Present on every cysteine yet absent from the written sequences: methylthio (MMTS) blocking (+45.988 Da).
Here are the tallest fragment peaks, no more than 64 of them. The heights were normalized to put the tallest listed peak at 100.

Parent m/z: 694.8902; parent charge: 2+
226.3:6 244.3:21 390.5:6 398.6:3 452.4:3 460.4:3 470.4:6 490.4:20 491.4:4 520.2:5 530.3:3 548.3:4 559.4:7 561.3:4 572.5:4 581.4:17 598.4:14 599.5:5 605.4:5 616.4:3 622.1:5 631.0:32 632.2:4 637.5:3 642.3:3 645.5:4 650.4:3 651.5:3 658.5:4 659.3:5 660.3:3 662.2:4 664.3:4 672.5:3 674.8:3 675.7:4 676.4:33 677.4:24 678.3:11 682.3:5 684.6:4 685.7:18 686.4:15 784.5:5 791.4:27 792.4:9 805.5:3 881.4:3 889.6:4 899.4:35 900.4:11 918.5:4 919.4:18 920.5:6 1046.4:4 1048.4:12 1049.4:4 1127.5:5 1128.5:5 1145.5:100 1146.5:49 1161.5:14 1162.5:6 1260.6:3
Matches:
- KVIEKGEDFVPK | confident, 99%
Mass error: -3.8 ppm
Matched intensity: 70%
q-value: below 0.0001
Source protein: Endoplasmic reticulum resident protein 29 (BEMITA_LOCUS688, A0A9P0A0Y6)
Assigned peaks:
- y2-H2O, 226.3
- y2, 244.3
- y8++, 460.4
- b4, 470.4
- y4, 490.4
- y4 isotope, 491.4
- b5-NH3 or y10++, 581.4
- b5, 598.4
- b5 isotope, 599.5
- y5, 605.4
- y11++, 631.0
- precursor-H2O++, 685.7
- b7, 784.5
- y7, 791.4
- y7 isotope, 792.4
- b8-H2O, 881.4
- b8, 899.4
- b8 isotope, 900.4
- y8, 919.4
- y8 isotope, 920.5
- b9, 1046.4
- y9, 1048.4
- y9 isotope, 1049.4
- b10-H2O, 1127.5
- b10-NH3, 1128.5
- b10, 1145.5
- b10 isotope, 1146.5
- y10, 1161.5
- y10 isotope, 1162.5
- y11, 1260.6

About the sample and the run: Taxonomy: Bemisia tabaci. Sample conditions: material: whole adult insects; medium: cotton seedlings. Proteolytic enzyme: trypsin. Instrument used: LTQ Orbitrap Velos. Expect fragment mass errors of up to 0.5 m/z.